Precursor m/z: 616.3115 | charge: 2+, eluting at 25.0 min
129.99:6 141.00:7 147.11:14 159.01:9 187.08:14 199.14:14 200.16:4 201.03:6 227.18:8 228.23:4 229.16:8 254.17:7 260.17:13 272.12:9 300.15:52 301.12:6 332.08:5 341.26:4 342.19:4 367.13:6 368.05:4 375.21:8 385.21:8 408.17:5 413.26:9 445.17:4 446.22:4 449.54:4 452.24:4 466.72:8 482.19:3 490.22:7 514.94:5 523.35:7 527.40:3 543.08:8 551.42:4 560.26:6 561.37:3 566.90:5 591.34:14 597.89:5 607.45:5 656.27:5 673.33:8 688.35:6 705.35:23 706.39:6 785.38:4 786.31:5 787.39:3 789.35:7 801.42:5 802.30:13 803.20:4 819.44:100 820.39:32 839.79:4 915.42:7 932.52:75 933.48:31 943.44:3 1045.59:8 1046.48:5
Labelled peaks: 819.44 [y7] | 932.52 [y8] | 300.15 [b3] | 820.39 [y7 iso1] | 933.48 [y8 iso1] | 705.35 [y6] | 591.34 [y5] | 187.08 [b2] | 147.11 [y1] | 802.30 [y7-NH3] | 260.17 [y2] | 272.12 [a3] | 159.01 [a2] | 413.26 [b4] | 375.21 [y3] | 1045.59 [y9] | 466.72 [y8(2+)] | 385.21 [a4] | 523.35 [y9(2+)] | 915.42 [y8-NH3] | 490.22 [y4] | 706.39 [y6 iso1] | 688.35 [y6-NH3] | 801.42 [y7-H2O] | 607.45 [p-H2O(2+)] | 1046.48 [y9 iso1] | 803.20 [y7-NH3 iso1] | 527.40 [b5]
Peptide call: ADILNNTDDIK (99%)
Molecular formula: C51H86N14O21
Bonds covered: 9 of 10
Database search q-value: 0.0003
From protein: Small GTP-binding protein (Ccel_3103, B8I069)
Protein positions: 127-137
Taxon: Ruminiclostridium cellulolyticum
Precursor neutral mass: 1230.608 Da
Order taken from the database: A1-D2

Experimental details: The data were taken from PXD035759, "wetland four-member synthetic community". Sample conditions: organism: Ruminiclostridium cellulolyticum + Desulfovibrio vulgaris + Methanospirillum hungatei + Methanosaeta concilii; strain: H10 + Hildenborough + JF-1 + GP6; material: cells (quad-culture cell pellet); medium: modified VM medium with 10 g/L cellulose. Digestion protease: trypsin. Spectra from LTQ Orbitrap Elite, fragmentation method HCD. The fragment scans are low resolution (about ±0.5 m/z).